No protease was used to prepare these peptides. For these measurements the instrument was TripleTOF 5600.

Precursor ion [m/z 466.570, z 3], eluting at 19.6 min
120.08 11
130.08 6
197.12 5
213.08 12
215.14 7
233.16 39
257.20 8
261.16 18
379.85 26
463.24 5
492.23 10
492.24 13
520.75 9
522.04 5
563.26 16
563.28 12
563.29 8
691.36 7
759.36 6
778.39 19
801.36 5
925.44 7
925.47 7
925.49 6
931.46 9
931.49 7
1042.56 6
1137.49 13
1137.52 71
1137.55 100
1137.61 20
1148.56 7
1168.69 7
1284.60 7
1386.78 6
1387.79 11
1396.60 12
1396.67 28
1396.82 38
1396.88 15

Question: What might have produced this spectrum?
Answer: {"IFPDFSKAGMER": "very strong"}

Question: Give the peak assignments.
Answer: 492.23 (y4), 563.26 (y5), 691.36 (y6), 778.39 (y7), 925.47 (y8), 463.24 (y8^2+), 520.75 (y9^2+), 1137.52 (y10), 379.85 (y10^3+), 1284.60 (y11), 261.16 (b2), 233.16 (a2)